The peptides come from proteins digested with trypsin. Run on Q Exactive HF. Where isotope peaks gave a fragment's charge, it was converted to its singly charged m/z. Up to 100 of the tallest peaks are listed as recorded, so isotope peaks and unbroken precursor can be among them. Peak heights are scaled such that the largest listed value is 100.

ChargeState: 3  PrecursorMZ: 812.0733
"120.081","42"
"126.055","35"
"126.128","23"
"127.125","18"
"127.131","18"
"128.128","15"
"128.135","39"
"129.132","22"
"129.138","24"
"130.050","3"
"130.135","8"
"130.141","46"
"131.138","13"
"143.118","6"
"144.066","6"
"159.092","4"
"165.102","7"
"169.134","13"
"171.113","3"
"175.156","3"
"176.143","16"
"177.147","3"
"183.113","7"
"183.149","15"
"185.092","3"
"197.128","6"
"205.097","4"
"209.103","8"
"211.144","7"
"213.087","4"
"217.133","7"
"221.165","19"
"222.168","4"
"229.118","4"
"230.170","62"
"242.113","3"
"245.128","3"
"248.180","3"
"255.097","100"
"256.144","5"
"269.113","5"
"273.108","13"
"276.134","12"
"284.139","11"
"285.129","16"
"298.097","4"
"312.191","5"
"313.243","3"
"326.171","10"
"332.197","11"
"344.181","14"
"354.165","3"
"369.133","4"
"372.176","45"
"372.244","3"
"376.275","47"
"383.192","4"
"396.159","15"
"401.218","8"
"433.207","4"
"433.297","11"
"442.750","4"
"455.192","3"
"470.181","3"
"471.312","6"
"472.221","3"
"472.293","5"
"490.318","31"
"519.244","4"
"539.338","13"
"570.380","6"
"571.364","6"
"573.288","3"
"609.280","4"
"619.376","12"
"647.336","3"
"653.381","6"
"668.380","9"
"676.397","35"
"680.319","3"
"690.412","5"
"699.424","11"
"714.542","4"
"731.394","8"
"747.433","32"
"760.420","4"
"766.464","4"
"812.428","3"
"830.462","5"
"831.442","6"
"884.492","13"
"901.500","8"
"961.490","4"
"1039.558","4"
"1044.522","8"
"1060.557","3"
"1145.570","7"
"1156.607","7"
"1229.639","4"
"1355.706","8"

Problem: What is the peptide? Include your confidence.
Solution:
- [+42.0106]-TEVFQFGVEPITC[+57.0215]HAWNK[+229.1629] 0.99

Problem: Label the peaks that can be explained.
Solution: y1 (376.275) | y2 (490.318) | y3 (676.397) | y4 (747.433) | y5 (884.492) | y5^2+ (442.750) | y6 (1044.522) | y7 (1145.570) | y7^2+ (573.288) | y9 (1355.706) | b1 (144.066) | b2 (273.108) | b3 (372.176) | b4 (519.244) | b2-H2O (255.097) | b3-H2O (354.165) | a3 (344.181) | PI-CO internal (183.149) | FG internal (205.097) | HA internal (209.103) | PI internal (211.144) | EV internal (229.118) | FQ internal (276.134) | C[+57.0215]H internal (298.097) | PIT internal (312.191) | VEP internal (326.171) | C[+57.0215]HA internal (369.133) | GVEP internal (383.192) | FGVE internal (433.207) | TC[+57.0215]HA internal (470.181) | PITC[+57.0215] internal (472.221) | PITC[+57.0215]H internal (609.280) | PITC[+57.0215]HA internal (680.319) | Imm-F (120.081) | Imm-W (159.092) | tag ion (230.170) | reporter ion (126.128) | reporter ion (127.125) | reporter ion (127.131) | reporter ion (128.128) | reporter ion (128.135) | reporter ion (129.132) | reporter ion (129.138) | reporter ion (130.135) | reporter ion (130.141) | reporter ion (131.138)